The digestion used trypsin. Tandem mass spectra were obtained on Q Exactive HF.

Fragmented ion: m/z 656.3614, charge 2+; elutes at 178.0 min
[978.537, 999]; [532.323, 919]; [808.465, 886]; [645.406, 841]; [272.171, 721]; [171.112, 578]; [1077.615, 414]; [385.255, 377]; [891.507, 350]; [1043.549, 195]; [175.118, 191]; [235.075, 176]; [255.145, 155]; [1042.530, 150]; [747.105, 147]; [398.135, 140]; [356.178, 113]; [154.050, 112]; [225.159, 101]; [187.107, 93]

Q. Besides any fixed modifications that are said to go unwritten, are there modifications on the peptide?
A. Yes - oxidation on M5.

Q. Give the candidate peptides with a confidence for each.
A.
1) GLVSM[+15.9949]YIFLPR - 0.99

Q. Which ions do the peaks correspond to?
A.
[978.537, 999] y8-CH4SO; [532.323, 919] y4; [808.465, 886] y6; [645.406, 841] y5; [272.171, 721] y2; [171.112, 578] b2; [1077.615, 414] ?; [385.255, 377] y3; [891.507, 350] y7-CH4SO; [1043.549, 195] ?; [175.118, 191] y1; [235.075, 176] internal-SM[+15.9949]; [255.145, 155] y2-NH3; [1042.530, 150] y8; [747.105, 147] ?; [398.135, 140] internal-SM[+15.9949]Y; [356.178, 113] ?; [154.050, 112] ?; [225.159, 101] ?; [187.107, 93] internal-VS

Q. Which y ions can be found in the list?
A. y1, y2, y3, y4, y5, y6 and y8.

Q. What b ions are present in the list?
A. b2.

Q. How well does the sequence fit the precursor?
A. Referenced to the computed m/z of 656.3601, the error is +2.0 ppm.

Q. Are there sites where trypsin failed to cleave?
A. The peptide contains none.